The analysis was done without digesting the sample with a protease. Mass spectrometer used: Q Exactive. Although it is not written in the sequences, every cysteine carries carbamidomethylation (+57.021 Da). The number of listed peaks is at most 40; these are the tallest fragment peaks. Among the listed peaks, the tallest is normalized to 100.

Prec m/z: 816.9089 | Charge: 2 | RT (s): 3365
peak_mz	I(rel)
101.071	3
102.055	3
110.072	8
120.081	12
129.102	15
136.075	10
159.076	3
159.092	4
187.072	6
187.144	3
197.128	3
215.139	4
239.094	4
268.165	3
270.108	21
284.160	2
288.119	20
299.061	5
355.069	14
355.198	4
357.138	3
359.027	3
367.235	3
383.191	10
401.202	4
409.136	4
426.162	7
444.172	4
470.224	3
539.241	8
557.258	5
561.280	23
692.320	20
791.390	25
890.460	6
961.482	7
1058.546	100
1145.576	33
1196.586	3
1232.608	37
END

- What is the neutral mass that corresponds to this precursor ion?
  Take the m/z, subtract 1.00728, multiply what remains by 2, and you get 1631.803 Da.

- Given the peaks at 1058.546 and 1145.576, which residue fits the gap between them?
  Observed difference: 87.030. Matching residue: serine (S). Residue mass: 87.032.

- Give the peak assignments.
  - y5, 561.280
- y6 +M, 692.320
- y7 +V, 791.390
- y8 +V, 890.460
- y10 +PA, 1058.546
- y11 +S, 1145.576
- y12 +S, 1232.608
- b2 +DA, 187.072
- b3 +T, 288.119
- b4 +L, 401.202
- b3-18, 270.108
- b4-18, 383.191
- b5-18, 470.224
- b6-18, 557.258
- a2, 159.076
- int TL-28, 187.144
- int TL-18, 197.128
- int TL, 215.139
- int PAV, 268.165
- int SPAV, 355.198
- int PAVV, 367.235

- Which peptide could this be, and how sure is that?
  DATLSSPAVVMPTMGR [confident]

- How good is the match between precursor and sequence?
  Theoretical m/z = 816.9078, thus error = +1.3 ppm.

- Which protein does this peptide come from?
  Methylmalonate-semialdehyde/malonate-semialdehyde dehydrogenase [acylating], mitochondrial (Aldh6a1, Q9EQ20), residues 520 to 535.